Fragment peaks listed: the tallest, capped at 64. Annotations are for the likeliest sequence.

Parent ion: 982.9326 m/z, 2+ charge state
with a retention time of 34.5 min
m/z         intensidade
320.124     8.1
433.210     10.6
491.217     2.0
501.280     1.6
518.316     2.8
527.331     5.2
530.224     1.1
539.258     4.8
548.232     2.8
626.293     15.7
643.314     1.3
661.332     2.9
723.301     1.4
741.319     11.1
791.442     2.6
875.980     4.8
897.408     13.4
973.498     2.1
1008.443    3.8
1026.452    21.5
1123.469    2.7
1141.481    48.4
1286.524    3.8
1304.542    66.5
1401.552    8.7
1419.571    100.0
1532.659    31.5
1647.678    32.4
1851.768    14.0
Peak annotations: 539.258 (y4), 626.293 (y5 +S), 741.319 (y6 +D), 897.408 (y7 +K(+27.99)), 1026.452 (y8 +E), 1141.481 (y9 +D), 1304.542 (y10 +Y), 1419.571 (y11 +D), 1532.659 (y12 +L), 1647.678 (y13 +D), 1851.768 (y15 +GF), 433.210 (b4), 723.301 (y6-H2O), 1008.443 (y8-H2O), 1123.469 (y9-H2O), 1286.524 (y10-H2O), 1401.552 (y11-H2O), 643.314 (b6-H2O), 320.124 (internal GFD), 491.217 (internal FDLD)
Best hit: IGFDLDYDEK(+27.99)DSSYNR (90%)
Modifications: formylation on K10
Molecular formula: C85H121N21O33
Calculated monoisotopic mass: 1963.8436 Da
Precursor mass error: +3.6 ppm
Intensity explained: 94%
Backbone bonds with an ion: 11 of 15
Measured neutral mass: 1963.851 Da
Residues whose order the peaks leave open: G2-F3, S13-R16

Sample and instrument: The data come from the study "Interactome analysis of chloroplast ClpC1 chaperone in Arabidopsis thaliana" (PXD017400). Sampled organism(s): Arabidopsis thaliana. Sample conditions: material: rosette leaf, StrepTactin affinity eluate. Digestion: trypsin. The mass spectrometer was Q Exactive.